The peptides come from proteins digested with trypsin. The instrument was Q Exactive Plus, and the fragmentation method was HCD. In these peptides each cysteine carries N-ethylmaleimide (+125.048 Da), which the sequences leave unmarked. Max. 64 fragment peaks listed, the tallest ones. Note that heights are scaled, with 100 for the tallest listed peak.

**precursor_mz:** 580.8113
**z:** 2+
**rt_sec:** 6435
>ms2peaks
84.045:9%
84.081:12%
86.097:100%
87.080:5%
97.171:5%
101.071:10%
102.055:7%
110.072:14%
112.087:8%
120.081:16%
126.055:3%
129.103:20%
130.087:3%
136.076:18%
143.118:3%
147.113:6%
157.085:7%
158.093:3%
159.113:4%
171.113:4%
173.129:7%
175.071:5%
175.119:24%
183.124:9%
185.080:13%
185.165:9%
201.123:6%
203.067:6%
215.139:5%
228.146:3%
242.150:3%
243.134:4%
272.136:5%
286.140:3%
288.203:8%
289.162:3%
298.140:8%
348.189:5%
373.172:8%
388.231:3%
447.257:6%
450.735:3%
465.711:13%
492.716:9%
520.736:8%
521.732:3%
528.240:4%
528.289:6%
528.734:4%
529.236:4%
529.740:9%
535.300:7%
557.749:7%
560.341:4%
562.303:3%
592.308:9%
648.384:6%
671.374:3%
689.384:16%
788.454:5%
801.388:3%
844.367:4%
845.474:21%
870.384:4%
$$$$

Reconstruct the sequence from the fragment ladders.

The precursor appears at m/z 580.8113 with charge 2+; its neutral mass is 1159.608 Da.

y series (read from the C-terminus; start 19.018, water plus a proton):
y1 147.113: +128.095 = K
y3 348.189: +201.076 = possibly N + S
y4 447.257: +99.068 = V
y5 560.341: +113.084 = L/I
y6 689.384: +129.043 = E
y7 788.454: +99.070 = V
y8 845.474: +57.020 = G
What remains between the final y ion and the whole peptide (MH+)? 315.14 = possibly E + W

We read the b series from the N-terminus, starting from a proton (1.007):
b2 203.067: +202.060 = possibly A + M, or D + S
b4 373.172: +170.105 = possibly A + V, or G + L/I

The complement of y 845.474 lies 113.08 from b 203.067: L/I

Putting the steps together: [202.060 Da]LGVELV[201.076 Da]K. This is not a full sequence. Each L may be isoleucine.

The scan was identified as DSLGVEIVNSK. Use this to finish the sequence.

202.060 Da is DS, whose residues add up to 202.059.
201.076 Da is NS, whose residues add up to 201.075.
The peptide's calculated mass is 1159.608 Da.

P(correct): 0.99
Marked peaks: 84.045 imm E-H2O | 84.081 imm K-NH3 | 86.097 imm L/I | 102.055 imm E | 129.103 y1-H2O | 130.087 y1-NH3 | 147.113 y1 | 175.071 a2 | 203.067 b2 | 286.140 int GVE | 298.140 b3-H2O | 348.189 y3 | 373.172 b4 | 447.257 y4 | 560.341 y5 | 671.374 y6-H2O | 689.384 y6 | 788.454 y7 | 845.474 y8